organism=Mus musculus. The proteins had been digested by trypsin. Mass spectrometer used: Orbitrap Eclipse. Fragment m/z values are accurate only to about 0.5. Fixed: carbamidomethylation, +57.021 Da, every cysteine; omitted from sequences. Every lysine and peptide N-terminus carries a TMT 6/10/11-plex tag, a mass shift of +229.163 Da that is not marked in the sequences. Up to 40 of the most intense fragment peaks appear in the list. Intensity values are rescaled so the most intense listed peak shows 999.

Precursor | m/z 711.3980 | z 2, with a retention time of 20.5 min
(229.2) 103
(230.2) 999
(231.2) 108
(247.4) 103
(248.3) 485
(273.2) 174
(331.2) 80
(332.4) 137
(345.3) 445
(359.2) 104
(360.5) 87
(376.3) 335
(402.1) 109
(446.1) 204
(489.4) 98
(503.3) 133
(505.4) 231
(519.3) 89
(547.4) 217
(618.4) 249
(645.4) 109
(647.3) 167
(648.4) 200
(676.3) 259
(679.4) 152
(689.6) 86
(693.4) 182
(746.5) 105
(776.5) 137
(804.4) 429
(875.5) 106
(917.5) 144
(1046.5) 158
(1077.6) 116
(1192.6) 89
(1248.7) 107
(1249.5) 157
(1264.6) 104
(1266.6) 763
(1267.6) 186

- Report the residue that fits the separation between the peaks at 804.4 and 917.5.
  The spacing of 113.1 matches leucine or isoleucine (L/I), whose residue mass is 113.1.

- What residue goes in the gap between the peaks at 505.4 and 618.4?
  The peaks are 113.0 apart, matching leucine or isoleucine (L/I) with residue mass 113.1.

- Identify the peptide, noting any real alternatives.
  1. DTTEQLEK (confidence 99%)

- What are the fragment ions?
  345.3: b1
359.2: y1-NH3
376.3: y1
446.1: b2
505.4: y2
519.3: a3
547.4: b3
618.4: y3
676.3: b4
746.5: y4
804.4: b5
875.5: y5
917.5: b6
1046.5: b7
1077.6: y7

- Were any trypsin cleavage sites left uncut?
  Missed cleavages: none.

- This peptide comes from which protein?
  Ankyrin repeat and SAM domain-containing protein 4B (Anks4b, Q8K3X6), residues 213 to 220.